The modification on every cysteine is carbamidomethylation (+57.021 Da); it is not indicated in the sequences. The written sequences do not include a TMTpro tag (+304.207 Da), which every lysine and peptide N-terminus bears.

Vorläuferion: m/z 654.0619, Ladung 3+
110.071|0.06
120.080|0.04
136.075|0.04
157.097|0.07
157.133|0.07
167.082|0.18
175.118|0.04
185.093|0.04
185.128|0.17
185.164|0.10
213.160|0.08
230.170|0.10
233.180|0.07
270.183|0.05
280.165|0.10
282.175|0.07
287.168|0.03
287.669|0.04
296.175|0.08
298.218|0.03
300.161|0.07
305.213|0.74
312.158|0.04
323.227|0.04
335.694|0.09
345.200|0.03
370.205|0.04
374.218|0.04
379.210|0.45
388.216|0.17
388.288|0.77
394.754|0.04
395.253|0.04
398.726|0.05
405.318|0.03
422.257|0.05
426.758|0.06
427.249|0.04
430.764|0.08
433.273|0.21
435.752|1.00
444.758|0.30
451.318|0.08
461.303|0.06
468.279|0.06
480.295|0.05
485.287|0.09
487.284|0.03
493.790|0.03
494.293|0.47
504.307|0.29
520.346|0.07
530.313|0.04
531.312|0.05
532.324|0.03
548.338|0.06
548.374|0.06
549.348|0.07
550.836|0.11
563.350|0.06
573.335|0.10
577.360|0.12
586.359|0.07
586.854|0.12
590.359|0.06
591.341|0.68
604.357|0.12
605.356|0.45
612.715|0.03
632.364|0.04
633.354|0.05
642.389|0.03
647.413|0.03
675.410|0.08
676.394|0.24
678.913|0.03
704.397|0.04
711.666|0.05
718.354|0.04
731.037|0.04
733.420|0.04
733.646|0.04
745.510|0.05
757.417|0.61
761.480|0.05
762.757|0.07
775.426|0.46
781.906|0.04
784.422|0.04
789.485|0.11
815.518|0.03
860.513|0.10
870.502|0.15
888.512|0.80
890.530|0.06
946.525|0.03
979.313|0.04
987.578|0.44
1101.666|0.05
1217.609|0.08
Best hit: QASPSIVIALAGN(-nh3)K
Chance of being right: 0.75
Could also be: none of these (prob. 0.25)
Annotation: 888.512 = b6, 305.213 = cleaved tag, 591.341 = b3, 757.417 = b5-H2O, 775.426 = b5, 605.356 = y3, 987.578 = b7, 504.307 = b2, 676.394 = y4, 433.273 = b1, 870.502 = b6-H2O, 789.485 = y5, 860.513 = y6, 573.335 = b3-H2O, 451.318 = y1, 430.764 = y6++, 548.338 = y2, 563.350 = a3, 531.312 = y2-NH3, 487.284 = b2-NH3

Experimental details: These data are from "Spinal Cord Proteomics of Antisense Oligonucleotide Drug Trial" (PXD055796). Origin (species): Homo sapiens. The sample: run type: fraction series; material: spinal cord tissue; extract: high-pH reversed-phase peptide fraction; fraction: 28. Proteolysis: trypsin. MS2 spectra: HCD, acquired on Orbitrap Astral.